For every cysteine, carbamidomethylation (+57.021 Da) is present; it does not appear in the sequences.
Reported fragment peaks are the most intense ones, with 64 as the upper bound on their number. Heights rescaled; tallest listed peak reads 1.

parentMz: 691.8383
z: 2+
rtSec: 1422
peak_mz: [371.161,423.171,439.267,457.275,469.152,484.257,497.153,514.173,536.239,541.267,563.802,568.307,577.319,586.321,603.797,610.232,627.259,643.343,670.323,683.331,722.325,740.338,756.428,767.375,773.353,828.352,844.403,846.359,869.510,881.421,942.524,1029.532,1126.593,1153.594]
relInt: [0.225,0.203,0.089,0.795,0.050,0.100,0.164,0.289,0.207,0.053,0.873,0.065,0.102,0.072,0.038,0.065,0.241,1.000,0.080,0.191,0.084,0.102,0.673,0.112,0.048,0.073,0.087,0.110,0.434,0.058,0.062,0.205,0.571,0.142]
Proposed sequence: [Formyl]-NNPCLIGEPGVGK, probability 80%
Annotation: 457.275 = y5; 484.257 = internal-PCLI; 514.173 = b4; 563.802 = y11^2+; 568.307 = y6-H2O; 586.321 = y6; 610.232 = b5-NH3; 627.259 = b5; 643.343 = y7; 670.323 = internal-PCLIGE; 683.331 = precursor-NH3^2+; 722.325 = b6-H2O; 740.338 = b6; 756.428 = y8; 869.510 = y9; 1029.532 = y10; 1126.593 = y11

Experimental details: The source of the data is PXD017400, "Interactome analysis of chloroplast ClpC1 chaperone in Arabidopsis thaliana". The sample was prepared from Arabidopsis thaliana. Experimental condition: material: rosette leaf, StrepTactin affinity eluate. Protease used: trypsin. The instrument in this experiment was Q Exactive.